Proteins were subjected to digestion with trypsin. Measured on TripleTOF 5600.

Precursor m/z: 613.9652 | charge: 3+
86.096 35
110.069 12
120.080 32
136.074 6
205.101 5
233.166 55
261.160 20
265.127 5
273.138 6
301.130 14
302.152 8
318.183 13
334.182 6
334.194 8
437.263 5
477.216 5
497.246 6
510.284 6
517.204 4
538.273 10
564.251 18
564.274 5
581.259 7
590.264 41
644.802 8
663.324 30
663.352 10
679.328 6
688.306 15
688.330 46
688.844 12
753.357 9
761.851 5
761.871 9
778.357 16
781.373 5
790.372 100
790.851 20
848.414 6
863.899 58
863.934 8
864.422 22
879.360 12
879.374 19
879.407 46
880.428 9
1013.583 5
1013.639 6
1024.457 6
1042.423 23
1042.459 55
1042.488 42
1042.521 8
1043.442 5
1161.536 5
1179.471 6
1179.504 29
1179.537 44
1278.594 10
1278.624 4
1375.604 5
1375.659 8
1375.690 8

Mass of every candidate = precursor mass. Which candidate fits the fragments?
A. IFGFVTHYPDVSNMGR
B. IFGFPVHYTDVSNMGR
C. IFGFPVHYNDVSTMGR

B (IFGFPVHYTDVSNMGR).

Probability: 0.99
Identified fragments: y4 (477.216); y5 (564.251); y6 (663.324); y7 (778.357); y8 (879.407); y9 (1042.459); y10 (1179.537); y10(2+) (590.264); y11 (1278.594); y12 (1375.659); y12(2+) (688.330); y13(2+) (761.851); y14(2+) (790.372); y15(2+) (863.899); b2 (261.160); b3 (318.183); y9-18 (1024.457); y10-18(2+) (581.259); y12-18(2+) (679.328); y13-17(2+) (753.357); y14-18(2+) (781.373); a2 (233.166); int HY (301.130); int GFP (302.152); int HYTD (517.204); imm(L/I) (86.096); imm(H) (110.069); imm(F) (120.080); imm(Y) (136.074)